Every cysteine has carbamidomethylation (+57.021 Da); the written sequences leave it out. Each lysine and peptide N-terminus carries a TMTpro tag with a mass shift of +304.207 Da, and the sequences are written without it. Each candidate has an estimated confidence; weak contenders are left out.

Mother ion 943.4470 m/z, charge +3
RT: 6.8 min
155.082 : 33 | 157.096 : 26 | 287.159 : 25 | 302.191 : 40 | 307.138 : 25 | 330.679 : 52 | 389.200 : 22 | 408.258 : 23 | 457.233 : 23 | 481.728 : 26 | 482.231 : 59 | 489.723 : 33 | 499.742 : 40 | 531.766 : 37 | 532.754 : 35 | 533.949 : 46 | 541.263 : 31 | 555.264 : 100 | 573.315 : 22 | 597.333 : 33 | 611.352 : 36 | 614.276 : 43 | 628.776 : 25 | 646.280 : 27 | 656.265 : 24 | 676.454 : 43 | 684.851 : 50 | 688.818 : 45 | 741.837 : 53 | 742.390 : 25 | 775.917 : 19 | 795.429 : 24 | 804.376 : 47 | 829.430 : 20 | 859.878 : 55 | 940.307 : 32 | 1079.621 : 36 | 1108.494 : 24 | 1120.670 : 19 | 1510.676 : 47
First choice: MHSMNGFM[+15.9949]YGNQPGLTMCK, probable
PTMs: oxidation on M8 | Formula: C108[13C]14H192N28[15N]4O34S5 | Precursor error: -1.5 ppm | Explained intensity: 27% | Cleavages seen: 8 of 18 | Protein match: Ceruloplasmin (CP, P00450) | Taxon: Homo sapiens | Measured neutral mass: 2827.319 Da | Stretches of unproven order: M1-H2, M4-G6, Y9-Q12, P13-T16, C18-K19
Fragment assignments:
155.082 : 33 "none" | 157.096 : 26 "none" | 287.159 : 25 "b2²⁺" | 302.191 : 40 "none" | 307.138 : 25 "none" | 330.679 : 52 "b3²⁺" | 389.200 : 22 "none" | 408.258 : 23 "a1" | 457.233 : 23 "none" | 481.728 : 26 "b6²⁺" | 482.231 : 59 "none" | 489.723 : 33 "none" | 499.742 : 40 "none" | 531.766 : 37 "none" | 532.754 : 35 "none" | 533.949 : 46 "none" | 541.263 : 31 "none" | 555.264 : 100 "b7²⁺" | 573.315 : 22 "b2" | 597.333 : 33 "none" | 611.352 : 36 "y2" | 614.276 : 43 "none" | 628.776 : 25 "b8²⁺" | 646.280 : 27 "none" | 656.265 : 24 "none" | 676.454 : 43 "none" | 684.851 : 50 "none" | 688.818 : 45 "none" | 741.837 : 53 "none" | 742.390 : 25 "y3" | 775.917 : 19 "none" | 795.429 : 24 "none" | 804.376 : 47 "none" | 829.430 : 20 "none" | 859.878 : 55 "b12²⁺" | 940.307 : 32 "none" | 1079.621 : 36 "none" | 1108.494 : 24 "none" | 1120.670 : 19 "none" | 1510.676 : 47 "none"

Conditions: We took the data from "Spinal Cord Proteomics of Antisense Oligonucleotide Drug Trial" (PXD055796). The sample was prepared from Homo sapiens. Sample conditions: run type: fraction series; material: spinal cord tissue; extract: high-pH reversed-phase peptide fraction; fraction: 28. Enzyme used for proteolysis: trypsin. Acquisition details: instrument Orbitrap Astral, fragmentation HCD.